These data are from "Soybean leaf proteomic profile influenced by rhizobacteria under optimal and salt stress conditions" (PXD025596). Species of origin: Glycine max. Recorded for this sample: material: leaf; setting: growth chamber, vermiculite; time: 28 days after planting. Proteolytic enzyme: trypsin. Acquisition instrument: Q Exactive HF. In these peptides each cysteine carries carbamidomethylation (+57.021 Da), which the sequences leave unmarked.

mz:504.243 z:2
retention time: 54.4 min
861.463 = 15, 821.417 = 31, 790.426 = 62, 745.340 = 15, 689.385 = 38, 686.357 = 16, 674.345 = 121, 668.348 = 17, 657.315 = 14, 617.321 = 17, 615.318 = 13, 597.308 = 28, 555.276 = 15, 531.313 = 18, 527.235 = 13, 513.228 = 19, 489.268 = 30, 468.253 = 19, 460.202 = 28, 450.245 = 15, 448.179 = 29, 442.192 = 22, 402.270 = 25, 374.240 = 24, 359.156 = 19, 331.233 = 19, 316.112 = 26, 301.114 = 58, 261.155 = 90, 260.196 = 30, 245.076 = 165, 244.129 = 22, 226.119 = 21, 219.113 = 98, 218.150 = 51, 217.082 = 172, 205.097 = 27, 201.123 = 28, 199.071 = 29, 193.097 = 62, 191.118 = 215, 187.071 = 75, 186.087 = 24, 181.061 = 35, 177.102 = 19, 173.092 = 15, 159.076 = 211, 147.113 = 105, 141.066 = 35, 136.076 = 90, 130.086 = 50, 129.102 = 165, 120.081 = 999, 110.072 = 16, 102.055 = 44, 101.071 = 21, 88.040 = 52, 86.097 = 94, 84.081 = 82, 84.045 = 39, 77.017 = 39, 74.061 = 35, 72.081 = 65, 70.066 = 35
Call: DAFGQDINK
How sure: 99%
Close rivals: none
Modifications: none
Molecular formula: C43H66N12O16
Bond coverage: 7 of 8
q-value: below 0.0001
Identified fragments:
147.113: y1
261.155: y2
374.240: y3
489.268: y4
617.321: y5
674.345: y6
821.417: y7
187.071: b2
129.102: y1-H2O
130.086: y1-NH3
244.129: y2-NH3
657.315: y6-NH3
88.040: a1
159.076: a2
177.102: int(FG-CO)
186.087: int(GQ)
205.097: int(FG)
301.114: int(GQD)
448.179: int(FGQD)
84.045: imm. Q-NH3
84.081: imm. K-NH3
86.097: imm. L/I
101.071: imm. Q
120.081: imm. F
Likely co-fragmented peptide: FATGTEAIAK (2+, m/z 504.77): y2 218.150, b2 219.113, y3 331.233, y4 402.270, y5 531.313, y7 689.385, y8 790.426, y9 861.463